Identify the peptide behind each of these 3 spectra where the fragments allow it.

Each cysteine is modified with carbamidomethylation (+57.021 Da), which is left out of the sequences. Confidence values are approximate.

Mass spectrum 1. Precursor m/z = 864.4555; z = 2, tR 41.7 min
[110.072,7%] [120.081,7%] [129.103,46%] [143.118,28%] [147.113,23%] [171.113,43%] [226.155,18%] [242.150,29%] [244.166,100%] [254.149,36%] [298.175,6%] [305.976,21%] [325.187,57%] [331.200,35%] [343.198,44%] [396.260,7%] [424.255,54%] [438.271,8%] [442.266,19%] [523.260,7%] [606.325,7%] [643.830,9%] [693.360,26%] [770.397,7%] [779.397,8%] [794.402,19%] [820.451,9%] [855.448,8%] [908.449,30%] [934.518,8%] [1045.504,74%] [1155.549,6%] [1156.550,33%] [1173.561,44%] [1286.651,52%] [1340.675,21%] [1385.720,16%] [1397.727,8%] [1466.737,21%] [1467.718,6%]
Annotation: 147.11 (y1 +K), 244.17 (y2 +P), 331.20 (y3 +S), 606.33 (y6 +GFA), 693.36 (y7 +S), 794.40 (y8 +T), 908.45 (y9 +N), 1045.50 (y10 +H), 523.26 (y10^2+), 1173.56 (y11 +Q), 1286.65 (y12 +I), 643.83 (y12^2+), 1385.72 (y13 +V), 779.40 (y15^2+ +AT), 171.11 (b2 +AV), 242.15 (b3 +A), 343.20 (b4 +T), 442.27 (b5 +V), 934.52 (b9), 1397.73 (b14), 129.10 (y1-H2O), 226.16 (y2-H2O), 1155.55 (y11-H2O), 1156.55 (y11-NH3), 770.40 (y15-H2O^2+), 325.19 (b4-H2O), 424.26 (b5-H2O), 1466.74 (b15-H2O), 1467.72 (b15-NH3), 143.12 (a2), 855.45 (precursor-H2O^2+), 110.07 (imm. H), 120.08 (imm. F)
Putative peptide: AVATVIQHNTSGFASPK, probability 0.99
Intensity explained: 89% | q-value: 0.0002 | Order not fixed by the main ion series: A1-V2, G12-A14

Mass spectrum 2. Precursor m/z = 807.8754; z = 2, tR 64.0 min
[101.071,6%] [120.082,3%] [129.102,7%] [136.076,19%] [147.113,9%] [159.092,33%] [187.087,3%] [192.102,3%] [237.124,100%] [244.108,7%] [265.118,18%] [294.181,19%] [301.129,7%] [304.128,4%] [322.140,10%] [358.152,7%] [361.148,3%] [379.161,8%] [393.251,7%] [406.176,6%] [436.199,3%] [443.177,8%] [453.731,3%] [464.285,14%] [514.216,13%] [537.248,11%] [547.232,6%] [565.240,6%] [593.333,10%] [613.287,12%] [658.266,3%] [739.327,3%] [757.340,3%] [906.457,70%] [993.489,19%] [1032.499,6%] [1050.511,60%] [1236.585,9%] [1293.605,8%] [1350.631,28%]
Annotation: 147.11 (y1 +K), 294.18 (y2 +F), 393.25 (y3 +V), 464.29 (y4 +A), 593.33 (y5 +E), 906.46 (y8 +PSE), 453.73 (y8^2+), 993.49 (y9 +S), 1050.51 (y10 +G), 1236.59 (y11 +W), 1293.61 (y12 +G), 1350.63 (y13 +G), 265.12 (b2 +TY), 322.14 (b3 +G), 379.16 (b4 +G), 565.24 (b5 +W), 129.10 (y1-H2O), 1032.50 (y10-H2O), 304.13 (b3-H2O), 361.15 (b4-H2O), 547.23 (b5-H2O), 237.12 (a2), 537.25 (a5), 244.11 (internal GW), 301.13 (internal GGW), 358.15 (internal GGWG), 443.18 (internal PSEE), 514.22 (internal PSEEA), 120.08 (imm. F), 136.08 (imm. Y), 159.09 (imm. W)
Putative peptide: TYGGWGSPSEEAVFK, probability 0.99
Intensity explained: 92% | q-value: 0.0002 | Order not fixed by the main ion series: T1-Y2, P8-E10

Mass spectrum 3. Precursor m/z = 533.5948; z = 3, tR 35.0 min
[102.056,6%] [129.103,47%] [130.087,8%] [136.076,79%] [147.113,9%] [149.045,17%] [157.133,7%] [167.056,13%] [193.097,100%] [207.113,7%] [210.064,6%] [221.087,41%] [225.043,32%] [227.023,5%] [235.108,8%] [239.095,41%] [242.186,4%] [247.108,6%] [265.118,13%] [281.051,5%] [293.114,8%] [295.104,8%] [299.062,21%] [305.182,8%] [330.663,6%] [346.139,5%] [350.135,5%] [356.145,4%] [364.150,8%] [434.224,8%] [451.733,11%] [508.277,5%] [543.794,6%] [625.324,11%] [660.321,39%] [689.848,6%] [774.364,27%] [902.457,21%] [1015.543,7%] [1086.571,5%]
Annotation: 147.11 (y1 +K), 305.18 (y3 +SA), 434.22 (y4 +E), 660.32 (y6 +PE), 330.66 (y6^2+), 774.36 (y7 +N), 902.46 (y8 +K), 451.73 (y8^2+), 1015.54 (y9 +I), 508.28 (y9^2+), 1086.57 (y10 +A), 543.79 (y10^2+), 625.32 (y11^2+ +Y), 689.85 (y12^2+ +E), 350.14 (b3 +GYE), 129.10 (y1-H2O), 130.09 (y1-NH3), 193.10 (a2), 207.11 (internal YA-CO), 235.11 (internal YA), 242.19 (internal IK), 265.12 (internal YE-CO), 293.11 (internal YE), 346.14 (internal EYA-H2O), 356.15 (internal PEE), 364.15 (internal EYA), 102.06 (imm. E), 136.08 (imm. Y)
Putative peptide: GYEYAIKNPEESAK, probability 0.50; GYEYAIKNPEEASK, probability 0.45
More than one sequence is compatible with the scan.

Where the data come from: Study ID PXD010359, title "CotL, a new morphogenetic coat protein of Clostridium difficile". Derived from Clostridioides difficile 630. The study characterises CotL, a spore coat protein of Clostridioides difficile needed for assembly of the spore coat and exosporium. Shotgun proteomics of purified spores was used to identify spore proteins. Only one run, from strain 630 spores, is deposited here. Conditions of this sample: strain: 630; material: spores; extract: total spore proteins, urea 8 M. Proteolytic enzyme: trypsin. The instrument was Q Exactive HF, and the fragmentation method was HCD.